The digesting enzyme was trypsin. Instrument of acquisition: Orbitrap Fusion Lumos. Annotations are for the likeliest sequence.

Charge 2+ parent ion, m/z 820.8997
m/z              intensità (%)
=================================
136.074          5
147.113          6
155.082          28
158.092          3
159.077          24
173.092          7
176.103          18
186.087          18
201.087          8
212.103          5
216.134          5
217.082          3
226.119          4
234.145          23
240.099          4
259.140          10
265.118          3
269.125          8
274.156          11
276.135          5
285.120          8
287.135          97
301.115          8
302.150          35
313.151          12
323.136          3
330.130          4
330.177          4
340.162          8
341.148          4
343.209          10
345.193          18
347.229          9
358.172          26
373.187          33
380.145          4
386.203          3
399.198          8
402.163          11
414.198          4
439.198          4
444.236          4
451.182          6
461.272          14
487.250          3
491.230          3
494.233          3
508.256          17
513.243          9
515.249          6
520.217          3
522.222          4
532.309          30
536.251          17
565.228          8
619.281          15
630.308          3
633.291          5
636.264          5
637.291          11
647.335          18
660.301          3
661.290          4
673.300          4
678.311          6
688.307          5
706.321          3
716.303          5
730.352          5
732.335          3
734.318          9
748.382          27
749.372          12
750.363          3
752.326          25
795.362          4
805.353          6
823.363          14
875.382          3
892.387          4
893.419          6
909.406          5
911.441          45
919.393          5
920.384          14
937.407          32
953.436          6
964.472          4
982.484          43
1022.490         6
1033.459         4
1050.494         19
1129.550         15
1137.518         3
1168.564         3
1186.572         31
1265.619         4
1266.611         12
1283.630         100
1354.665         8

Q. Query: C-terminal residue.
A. Residue: lysine (K).

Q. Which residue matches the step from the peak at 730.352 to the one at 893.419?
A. The separation is 163.067, consistent with tyrosine (Y) at residue mass 163.063.

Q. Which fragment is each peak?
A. 147.11 -> y1+ +K, 234.15 -> y2+ +S, 347.23 -> y3+ +I, 461.27 -> y4+ +N, 532.31 -> y5+ +A, 647.34 -> y6+ +D, 748.38 -> y7+ +T, 911.44 -> y8+ +Y, 982.48 -> y9+ +A, 1129.55 -> y10+ +F, 1186.57 -> y11+ +G, 1283.63 -> y12+ +P, 1354.67 -> y13+ +A, 159.08 -> b2+ +TG, 287.14 -> b3+ +Q, 358.17 -> b4+ +A, 730.35 -> b8+, 893.42 -> b9+ +Y, 216.13 -> y2-H2O+, 630.31 -> y6-NH3+, 964.47 -> y9-H2O+, 1168.56 -> y11-H2O+, 1265.62 -> y12-H2O+, 1266.61 -> y12-NH3+, 269.13 -> b3-H2O+, 340.16 -> b4-H2O+, 341.15 -> b4-NH3+, 494.23 -> b6-H2O+, 259.14 -> a3+, 330.18 -> a4+, 155.08 -> internal PG, 158.09 -> internal GQ-CO, 186.09 -> internal GQ, 217.08 -> internal TD, 226.12 -> internal APG, 265.12 -> internal YT, 276.14 -> internal GFA, 301.12 -> internal DAN, 302.15 -> internal PGF, 373.19 -> internal APGF, 380.15 -> internal YTD, 386.20 -> internal ANIS, 402.16 -> internal TDAN, 414.20 -> internal DANI, 439.20 -> internal GFAY, 451.18 -> internal AYTD, 536.25 -> internal PGFAY, 136.07 -> Y immonium

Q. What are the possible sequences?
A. TGQAPGFAYTDANISK (confidence 99%)